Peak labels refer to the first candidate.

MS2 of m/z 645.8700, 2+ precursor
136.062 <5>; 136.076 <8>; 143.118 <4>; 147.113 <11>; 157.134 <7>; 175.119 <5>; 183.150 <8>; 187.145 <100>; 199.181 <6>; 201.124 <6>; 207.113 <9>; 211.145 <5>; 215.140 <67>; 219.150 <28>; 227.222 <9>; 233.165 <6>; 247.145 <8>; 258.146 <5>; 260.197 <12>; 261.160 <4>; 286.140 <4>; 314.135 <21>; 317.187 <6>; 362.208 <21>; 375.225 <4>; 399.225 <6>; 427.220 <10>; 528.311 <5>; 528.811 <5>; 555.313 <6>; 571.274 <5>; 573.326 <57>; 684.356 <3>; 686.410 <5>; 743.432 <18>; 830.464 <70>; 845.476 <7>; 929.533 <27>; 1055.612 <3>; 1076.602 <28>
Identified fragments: 187.15 a2, 830.46 y8, 215.14 b2, 573.33 y5, 219.15 int. FV-CO, 1076.60 y10, 929.53 y9, 314.14 int. PTD, 362.21 b3, 743.43 y7, 260.20 y2, 147.11 y1, 427.22 int. LPTD, 247.15 int. FV, 183.15 int. LP-CO, 233.17 int. LF-CO, 555.31 y5-H2O, 211.15 int. LP, 258.15 int. SGL, 686.41 y6, 261.16 int. LF, 375.23 y3
Proposed sequence: TLFVSGLPTDIK (99%)
Formula: C60H99N13O18 | Error: +1.8 ppm | Explained intensity: 83% | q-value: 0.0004 | Neutral mass: 1289.725 Da | Order not shown by the fragments: T1-L2, P8-T9

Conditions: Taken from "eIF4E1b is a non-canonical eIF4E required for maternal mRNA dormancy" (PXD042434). The sample derives from Danio rerio. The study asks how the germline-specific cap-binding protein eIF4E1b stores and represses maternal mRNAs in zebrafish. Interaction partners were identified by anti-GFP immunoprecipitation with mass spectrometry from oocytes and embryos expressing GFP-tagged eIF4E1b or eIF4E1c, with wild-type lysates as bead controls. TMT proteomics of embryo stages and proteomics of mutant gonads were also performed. Peptides were produced with trypsin as the protease. Fragmentation = HCD.